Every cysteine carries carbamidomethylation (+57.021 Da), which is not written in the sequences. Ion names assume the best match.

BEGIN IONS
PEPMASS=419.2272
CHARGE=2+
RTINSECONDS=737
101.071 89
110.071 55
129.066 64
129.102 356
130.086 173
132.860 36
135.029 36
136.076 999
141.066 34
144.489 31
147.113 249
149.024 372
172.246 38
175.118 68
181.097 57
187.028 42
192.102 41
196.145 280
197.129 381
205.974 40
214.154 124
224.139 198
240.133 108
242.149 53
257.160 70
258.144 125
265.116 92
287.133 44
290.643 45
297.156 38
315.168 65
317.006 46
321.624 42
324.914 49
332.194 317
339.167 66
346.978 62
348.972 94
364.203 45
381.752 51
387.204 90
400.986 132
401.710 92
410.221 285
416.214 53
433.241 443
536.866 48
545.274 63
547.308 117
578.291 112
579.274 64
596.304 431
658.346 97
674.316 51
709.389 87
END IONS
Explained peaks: y1 +K (147.113) | y3 +GQ (332.194) | y4 +T (433.241) | y5 +Y (596.304) | y6 +L (709.389) | b2 +QL (242.149) | y1-H2O (129.102) | y1-NH3 (130.086) | y2-H2O (257.160) | y2-NH3 (258.144) | y3-NH3 (315.168) | y4-NH3 (416.214) | y5-H2O (578.291) | y5-NH3 (579.274) | b2-H2O (224.139) | b3-H2O (387.204) | b5-H2O (545.274) | b6-NH3 (674.316) | a1 (101.071) | a2 (214.154) | parent-H2O^2+ (410.221) | internal YT (265.116) | internal TGQ (287.133) | immonium Y (136.076)
Suggested sequence: QLYTGQK
Confidence in the match: 0.99
Molecular formula: C37H60N10O12; Theoretical neutral mass: 836.4392 Da; Precursor error: +0.8 ppm; Explained intensity: 63%; Protein's organism: Vibrio cholerae; Stretches of unproven order: G5-Q6

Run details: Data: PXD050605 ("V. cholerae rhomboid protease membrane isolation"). Source organism: Vibrio cholerae O1 biovar El Tor str. N16961. Sample conditions: strain: N16961; material: membrane fraction; fraction: gel band 10. Protease used: trypsin. Note that the instrument was Orbitrap Fusion Lumos.